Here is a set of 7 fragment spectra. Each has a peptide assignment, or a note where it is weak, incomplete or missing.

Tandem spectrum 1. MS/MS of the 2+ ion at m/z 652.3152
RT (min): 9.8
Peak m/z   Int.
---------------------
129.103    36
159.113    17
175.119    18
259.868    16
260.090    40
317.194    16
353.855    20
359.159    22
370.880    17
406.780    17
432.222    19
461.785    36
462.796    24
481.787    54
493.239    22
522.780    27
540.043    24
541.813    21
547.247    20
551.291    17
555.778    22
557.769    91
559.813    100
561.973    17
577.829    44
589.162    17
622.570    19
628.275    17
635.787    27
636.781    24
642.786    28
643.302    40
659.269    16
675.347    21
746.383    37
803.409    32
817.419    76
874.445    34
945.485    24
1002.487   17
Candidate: [+57.0215]-SDVQAAKDDAAR
How sure: very weak, 35%
Lower-ranked matches: SD[+57.0215]VQAAKDDAAR, very weak, 30%
These differ only in where the modification sits.
Peak identities (first sequence):
817.419	y8
643.302	prec-H2O 2+
260.090	b2
746.383	y7
522.780	y10 2+
945.485	y9
359.159	b3
675.347	y6
547.247	y5
432.222	y4
175.119	y1
317.194	y3

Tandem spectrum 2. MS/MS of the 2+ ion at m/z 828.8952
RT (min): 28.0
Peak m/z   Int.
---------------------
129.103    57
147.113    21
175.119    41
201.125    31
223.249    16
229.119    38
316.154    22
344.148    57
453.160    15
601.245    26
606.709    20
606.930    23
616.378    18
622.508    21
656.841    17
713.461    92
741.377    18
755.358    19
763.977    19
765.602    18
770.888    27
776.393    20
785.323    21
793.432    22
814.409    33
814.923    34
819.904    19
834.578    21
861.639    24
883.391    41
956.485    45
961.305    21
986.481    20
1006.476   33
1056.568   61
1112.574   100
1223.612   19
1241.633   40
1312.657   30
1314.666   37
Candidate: DDLAEGVYNEQFKK via the M+1 peak
How sure: strong, 95%
Lower-ranked matches: none
Intensity explained: 41% | Backbone bonds with an ion: 8 of 13
Peak identities:
1112.574	y9
129.103	y1-H2O
344.148	b3
956.485	y7
1241.633	y10
1312.657	y11
770.888	y13 2+
601.245	b6
316.154	a3
793.432	y6
147.113	y1
776.393	y6-NH3
755.358	b13 2+
1223.612	y10-H2O
656.841	y11 2+

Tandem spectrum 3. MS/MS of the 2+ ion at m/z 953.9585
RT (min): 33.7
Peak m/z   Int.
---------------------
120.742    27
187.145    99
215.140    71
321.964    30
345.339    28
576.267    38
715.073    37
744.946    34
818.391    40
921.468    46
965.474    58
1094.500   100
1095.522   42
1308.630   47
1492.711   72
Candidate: TLAEGQNVEFEIQDGQ[+0.9840]K
How sure: weak, 45%
Lower-ranked matches: TLAEGQNVEFEIQ[+0.9840]DGQK, weak, 40%
These differ only in where the modification sits.
Peak identities (first sequence):
1094.500	y9
187.145	a2
1492.711	y13
215.140	b2
965.474	y8
818.391	y7
576.267	y5

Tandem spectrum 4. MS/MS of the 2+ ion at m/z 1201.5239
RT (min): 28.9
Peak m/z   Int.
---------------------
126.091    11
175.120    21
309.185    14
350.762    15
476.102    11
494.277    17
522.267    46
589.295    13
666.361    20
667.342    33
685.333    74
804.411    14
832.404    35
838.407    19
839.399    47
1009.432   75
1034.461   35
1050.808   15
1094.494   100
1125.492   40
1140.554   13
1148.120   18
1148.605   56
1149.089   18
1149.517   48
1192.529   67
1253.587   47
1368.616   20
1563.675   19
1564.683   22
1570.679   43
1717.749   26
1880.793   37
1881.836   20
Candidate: VDGLHYFSDDKGNDGDQ[+0.9840]TYVR
How sure: strong, 85%
Lower-ranked matches: none
Error: -5.2 ppm | Intensity explained: 74% | Backbone bonds with an ion: 11 of 20
Peak identities:
1094.494	y19 2+
1009.432	y17 2+
685.333	b6
1192.529	prec-H2O 2+
839.399	y7
1253.587	y11
522.267	b5
1570.679	y14
1125.492	y10
1880.793	y16
832.404	b7
1034.461	b9
667.342	y5
1717.749	y15
1564.683	b14 isotope
175.120	y1
1368.616	y12
1563.675	b14
494.277	a5
804.411	a7

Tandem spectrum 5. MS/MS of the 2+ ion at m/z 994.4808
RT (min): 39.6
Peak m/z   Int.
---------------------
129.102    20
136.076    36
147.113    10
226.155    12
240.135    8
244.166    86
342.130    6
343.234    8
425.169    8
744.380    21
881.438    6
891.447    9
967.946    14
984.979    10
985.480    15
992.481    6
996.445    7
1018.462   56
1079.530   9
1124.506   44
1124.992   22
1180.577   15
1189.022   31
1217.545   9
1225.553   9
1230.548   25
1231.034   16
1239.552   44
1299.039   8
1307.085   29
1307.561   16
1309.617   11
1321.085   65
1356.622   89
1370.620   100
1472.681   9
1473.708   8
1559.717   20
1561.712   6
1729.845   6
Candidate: EKGISYETSTFPWAASGR via the M+1 peak
How sure: very strong, 98%
Lower-ranked matches: none
Intensity explained: 18% | Backbone bonds with an ion: 7 of 17
Peak identities:
136.076	Y immonium
744.380	y7
1559.717	y14
1180.577	y11
985.480	prec-H2O 2+ isotope
1309.617	y12
984.979	prec-H2O 2+
1079.530	y10
1472.681	y13
891.447	y8
240.135	b2-H2O

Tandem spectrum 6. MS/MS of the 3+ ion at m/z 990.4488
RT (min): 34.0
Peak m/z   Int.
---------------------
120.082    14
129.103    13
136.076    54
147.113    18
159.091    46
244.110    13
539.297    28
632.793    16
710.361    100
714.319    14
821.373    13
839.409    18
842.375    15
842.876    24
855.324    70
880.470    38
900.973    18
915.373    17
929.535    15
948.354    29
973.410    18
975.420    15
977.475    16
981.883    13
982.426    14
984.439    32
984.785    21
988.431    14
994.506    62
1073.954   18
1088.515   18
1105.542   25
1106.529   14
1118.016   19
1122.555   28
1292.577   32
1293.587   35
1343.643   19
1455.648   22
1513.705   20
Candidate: LGWSQYHDTGFYGNGYQNGIGNGPTHK via the M+1 peak
How sure: very weak, 25%
Lower-ranked matches: LGWSQYHDTGFYGNGYQN[+0.9840]GIGNGPTHK, very weak, 25%; LGWSQYHDTGFYGNGYQ[+0.9840]NGIGNGPTHK, very weak, 25%; LGWSQYHDTGFYGN[+0.9840]GYQNGIGNGPTHK, very weak, 10%
Peak identities (first sequence):
710.361	y7
994.506	y10
136.076	Y immonium
159.091	W immonium
880.470	y9
1293.587	b11 isotope
984.439	prec-NH3 3+
1292.577	b11
1122.555	y11
539.297	y5
1105.542	y11-NH3
842.876	b15 2+ isotope
1455.648	b12
1513.705	y15
147.113	y1
915.373	b16-NH3 2+
977.475	y10-NH3
842.375	b15 2+
120.082	F immonium
129.103	y1-H2O
244.110	GW internal

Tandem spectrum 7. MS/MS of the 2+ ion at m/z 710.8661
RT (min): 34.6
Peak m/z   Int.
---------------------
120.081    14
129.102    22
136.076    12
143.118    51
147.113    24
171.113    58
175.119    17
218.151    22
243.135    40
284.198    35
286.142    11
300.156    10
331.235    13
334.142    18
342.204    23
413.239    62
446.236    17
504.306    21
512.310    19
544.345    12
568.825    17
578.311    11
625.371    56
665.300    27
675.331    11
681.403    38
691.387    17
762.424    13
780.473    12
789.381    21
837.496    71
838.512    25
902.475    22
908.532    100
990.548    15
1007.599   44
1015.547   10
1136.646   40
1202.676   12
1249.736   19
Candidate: AFDALLQEQGATR via the M+1 peak
How sure: moderate, 75%
Lower-ranked matches: none
Peak identities:
902.475	y8
789.381	y7
334.142	b3
175.119	y1
120.081	F immonium
1015.547	y9

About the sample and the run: The protease used was trypsin. Instrument and fragmentation method: LTQ Orbitrap Elite, HCD.